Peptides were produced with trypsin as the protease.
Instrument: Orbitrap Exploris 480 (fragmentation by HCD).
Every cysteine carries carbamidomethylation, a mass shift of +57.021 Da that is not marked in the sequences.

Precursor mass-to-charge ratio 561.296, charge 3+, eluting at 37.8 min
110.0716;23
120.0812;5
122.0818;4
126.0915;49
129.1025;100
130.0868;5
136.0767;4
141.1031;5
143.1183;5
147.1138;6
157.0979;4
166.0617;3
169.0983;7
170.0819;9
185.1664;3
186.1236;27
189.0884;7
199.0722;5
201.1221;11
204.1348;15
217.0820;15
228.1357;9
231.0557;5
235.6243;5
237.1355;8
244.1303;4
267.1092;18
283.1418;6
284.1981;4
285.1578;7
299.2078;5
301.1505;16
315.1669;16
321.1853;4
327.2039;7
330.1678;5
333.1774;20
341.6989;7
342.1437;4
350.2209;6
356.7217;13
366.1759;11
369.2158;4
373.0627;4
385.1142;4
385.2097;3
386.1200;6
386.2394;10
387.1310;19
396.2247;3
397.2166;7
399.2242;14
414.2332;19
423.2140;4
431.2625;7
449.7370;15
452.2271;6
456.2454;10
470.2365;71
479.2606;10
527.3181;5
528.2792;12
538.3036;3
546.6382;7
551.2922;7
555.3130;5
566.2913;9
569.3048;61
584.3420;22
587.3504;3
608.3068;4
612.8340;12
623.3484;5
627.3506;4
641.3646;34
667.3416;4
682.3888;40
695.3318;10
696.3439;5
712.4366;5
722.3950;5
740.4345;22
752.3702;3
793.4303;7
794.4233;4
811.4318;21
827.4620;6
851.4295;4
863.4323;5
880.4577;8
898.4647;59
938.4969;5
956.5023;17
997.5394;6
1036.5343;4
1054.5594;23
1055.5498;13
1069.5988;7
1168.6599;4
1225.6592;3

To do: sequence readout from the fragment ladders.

The precursor at m/z 561.296, charge 3+, has a neutral mass of 1680.866 Da.

With water plus a proton (19.018) as the starting point, the y ladder from the C-terminus reads:
y1 147.1138: +128.0960 = K
y2 204.1348: +57.0210 = G
y3 333.1774: +129.0426 = E
y4 470.2365: +137.0591 = H
y5 569.3048: +99.0683 = V
y6 682.3888: +113.0840 = L/I
y7 811.4318: +129.0430 = E
y8 898.4647: +87.0329 = S
y9 997.5394: +99.0747 = V
y10 1054.5594: +57.0200 = G
From the last y ion up to MH+: 627.31 = an unread stretch

The b-ion series, read from the N-terminus, with a start of 1.007 (one proton):
b2 186.1236: +185.1163 = tentatively G + K, order unknown
b3 301.1505: +115.0269 = D
b4 414.2332: +113.0827 = L/I

From b 414.2332, y 1054.5594 and the neutral mass: 214.09 = tentatively D + V, order unknown

Result: <gap 185.1163>DL<gap 214.09>GVSELVHEGK, incomplete where a mass is shown. L stands for leucine or isoleucine, which have the same mass.

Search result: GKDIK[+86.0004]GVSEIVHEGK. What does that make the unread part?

185.1163 = GK (calculated 185.116)
214.09 = K[+86.0004] (calculated 214.095)
Whole peptide: calculated 1680.868 Da, measured 1680.866.

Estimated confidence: 99%
Ion assignments:
110.0716 H immonium
129.1025 y1-18
130.0868 y1-17
147.1138 y1
157.0979 GV internal
169.0983 b2-17
186.1236 b2
189.0884 SE-28 internal
199.0722 SE-18 internal
204.1348 y2
217.0820 SE internal
235.6243 y4^2+
237.1355 VH internal
244.1303 KD internal
267.1092 HE internal
283.1418 b3-18
285.1578 y5^2+
301.1505 b3
315.1669 y3-18
330.1678 SEI internal
333.1774 y3
341.6989 y6^2+
350.2209 IVH internal
366.1759 VHE internal
385.2097 IK[+86.0004]G internal
386.2394 a4
396.2247 b4-18
397.2166 y7-18^2+
414.2332 b4
449.7370 y8^2+
452.2271 y4-18
470.2365 y4
479.2606 EIVH internal
551.2922 y5-18
569.3048 y5
667.3416 b6-18
682.3888 y6
793.4303 y7-18
811.4318 y7
880.4577 y8-18
898.4647 y8
997.5394 y9
1036.5343 y10-18
1054.5594 y10